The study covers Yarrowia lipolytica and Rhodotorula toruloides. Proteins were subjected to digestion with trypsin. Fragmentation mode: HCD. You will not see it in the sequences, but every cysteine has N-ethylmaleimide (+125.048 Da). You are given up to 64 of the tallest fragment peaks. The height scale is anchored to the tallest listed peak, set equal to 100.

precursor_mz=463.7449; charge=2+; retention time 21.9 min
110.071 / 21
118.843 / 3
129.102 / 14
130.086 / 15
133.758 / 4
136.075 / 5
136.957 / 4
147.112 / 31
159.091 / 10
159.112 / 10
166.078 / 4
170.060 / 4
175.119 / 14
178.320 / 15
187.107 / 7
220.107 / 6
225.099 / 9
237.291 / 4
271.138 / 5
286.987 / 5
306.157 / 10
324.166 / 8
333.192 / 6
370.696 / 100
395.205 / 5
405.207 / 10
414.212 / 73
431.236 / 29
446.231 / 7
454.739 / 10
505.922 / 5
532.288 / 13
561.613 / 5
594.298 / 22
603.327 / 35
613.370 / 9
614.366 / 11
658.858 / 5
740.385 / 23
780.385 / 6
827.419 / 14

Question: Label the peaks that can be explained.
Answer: 370.696 y6++ | 414.212 y7++ | 603.327 y5 | 147.112 y1 | 740.385 y6 | 594.298 b6 | 110.071 immonium H | 130.086 y1-NH3 | 129.102 y1-H2O | 827.419 y7 | 532.288 y4 | 306.157 b3-H2O | 159.091 immonium W | 159.112 a2 | 405.207 y7-H2O++ | 454.739 parent-H2O++ | 225.099 internal-SH | 324.166 b3 | 187.107 b2 | 333.192 y2 | 780.385 b7 | 395.205 b4

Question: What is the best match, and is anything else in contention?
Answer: VSHAQAWK
ID confidence: 99%

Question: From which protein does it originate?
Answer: U3 small nucleolar RNA-associated protein 10 (FGENESH: predicted gene_13.77, A0A0K3CT51, Rhodotorula toruloides), residues 1028 to 1035 (shared; other genes: 2).

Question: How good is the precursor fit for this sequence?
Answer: The calculated m/z is 463.7458, so the error is -1.9 ppm.

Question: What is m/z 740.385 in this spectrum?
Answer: The peak at m/z 740.385 is y6: the last 6 residues (HAQAWK), charge 1+.

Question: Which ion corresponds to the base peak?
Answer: The ion observed at m/z 370.696 is y6++. It represents the last 6 residues (HAQAWK), charge 2+.